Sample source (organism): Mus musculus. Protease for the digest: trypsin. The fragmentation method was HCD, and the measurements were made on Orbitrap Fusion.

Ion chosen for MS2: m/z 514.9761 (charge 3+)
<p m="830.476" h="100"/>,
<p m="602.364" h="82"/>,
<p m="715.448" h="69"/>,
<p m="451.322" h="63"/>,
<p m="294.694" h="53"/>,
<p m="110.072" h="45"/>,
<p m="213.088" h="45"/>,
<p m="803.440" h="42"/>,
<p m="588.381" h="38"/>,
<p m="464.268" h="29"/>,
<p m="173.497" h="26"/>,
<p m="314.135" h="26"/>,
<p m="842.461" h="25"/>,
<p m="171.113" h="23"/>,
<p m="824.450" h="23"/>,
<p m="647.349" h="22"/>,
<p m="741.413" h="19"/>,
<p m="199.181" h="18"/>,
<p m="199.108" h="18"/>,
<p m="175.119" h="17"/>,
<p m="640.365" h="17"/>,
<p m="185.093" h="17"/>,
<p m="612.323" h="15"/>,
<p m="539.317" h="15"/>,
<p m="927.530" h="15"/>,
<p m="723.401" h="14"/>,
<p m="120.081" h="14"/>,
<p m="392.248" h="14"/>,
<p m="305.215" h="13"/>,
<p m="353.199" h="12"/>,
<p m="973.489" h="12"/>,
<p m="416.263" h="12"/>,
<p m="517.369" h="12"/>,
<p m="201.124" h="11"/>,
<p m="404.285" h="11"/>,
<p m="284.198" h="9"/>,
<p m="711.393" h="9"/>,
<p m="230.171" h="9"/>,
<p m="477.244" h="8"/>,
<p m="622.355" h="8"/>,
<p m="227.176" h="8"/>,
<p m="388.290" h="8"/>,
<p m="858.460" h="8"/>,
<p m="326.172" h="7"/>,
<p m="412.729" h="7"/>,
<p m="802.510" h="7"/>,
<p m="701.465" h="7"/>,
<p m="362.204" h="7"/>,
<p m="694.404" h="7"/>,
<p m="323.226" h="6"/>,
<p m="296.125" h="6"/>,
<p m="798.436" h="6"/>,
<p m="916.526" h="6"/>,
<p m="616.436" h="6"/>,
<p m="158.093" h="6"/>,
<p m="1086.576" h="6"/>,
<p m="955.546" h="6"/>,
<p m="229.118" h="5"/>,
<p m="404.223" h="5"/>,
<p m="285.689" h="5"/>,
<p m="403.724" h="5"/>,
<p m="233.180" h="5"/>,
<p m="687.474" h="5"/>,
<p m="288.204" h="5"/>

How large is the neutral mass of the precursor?
In daltons, 1541.906, from (m/z − 1.00728) × 3.

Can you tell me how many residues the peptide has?
It has 8 residues.

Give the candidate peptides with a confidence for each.
(+304.21)-SFTTTIHK(+304.21)
Probability correct: 99%
Close rivals: none

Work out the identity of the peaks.
451.32 = y1, 294.69 = y2(2+), 110.07 = imm H, 588.38 = y2, 842.46 = b5, 824.45 = b5-18, 741.41 = b4, 640.37 = b3, 539.32 = b2, 723.40 = b4-18, 120.08 = imm F, 392.25 = b1, 305.22 = whole tag, 622.36 = b3-18, 802.51 = y4, 701.47 = y3, 955.55 = b6

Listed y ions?
y1, y2, y3 and y4.

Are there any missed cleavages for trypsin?
It has none.

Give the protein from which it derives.
Mitotic spindle assembly checkpoint protein MAD2A (Mad2l1, Q9Z1B5), residues 185 to 192.